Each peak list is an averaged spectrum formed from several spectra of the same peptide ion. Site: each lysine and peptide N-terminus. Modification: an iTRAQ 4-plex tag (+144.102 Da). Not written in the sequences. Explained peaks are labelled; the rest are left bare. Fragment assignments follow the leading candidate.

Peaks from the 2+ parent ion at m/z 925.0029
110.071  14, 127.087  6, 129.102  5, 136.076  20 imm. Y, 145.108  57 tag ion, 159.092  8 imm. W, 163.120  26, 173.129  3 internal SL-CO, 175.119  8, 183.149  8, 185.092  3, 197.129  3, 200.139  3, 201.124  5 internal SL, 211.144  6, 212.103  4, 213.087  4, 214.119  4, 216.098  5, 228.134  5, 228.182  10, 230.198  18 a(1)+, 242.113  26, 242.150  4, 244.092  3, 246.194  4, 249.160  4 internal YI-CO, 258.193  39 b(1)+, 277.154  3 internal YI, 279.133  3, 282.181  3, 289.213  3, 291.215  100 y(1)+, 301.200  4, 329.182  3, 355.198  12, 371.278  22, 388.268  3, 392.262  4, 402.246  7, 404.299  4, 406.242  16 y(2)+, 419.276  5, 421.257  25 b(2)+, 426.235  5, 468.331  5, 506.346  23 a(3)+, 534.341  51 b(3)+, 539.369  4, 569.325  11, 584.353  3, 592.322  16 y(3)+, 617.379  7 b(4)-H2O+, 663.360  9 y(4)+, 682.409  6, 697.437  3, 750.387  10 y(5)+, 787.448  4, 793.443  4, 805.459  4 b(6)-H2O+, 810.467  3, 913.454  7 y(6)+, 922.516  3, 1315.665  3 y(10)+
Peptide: LYITTSLYSAWDK
How sure: 99%
Elemental formula: C82[13C]6H133N17[15N]2O24 | Monoisotopic mass: 1847.9913 Da | Bond coverage: 9 of 12 | Order taken from the database: T4-L7

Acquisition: The specimen is from Plasmodium falciparum. MS/MS fragmentation: HCD.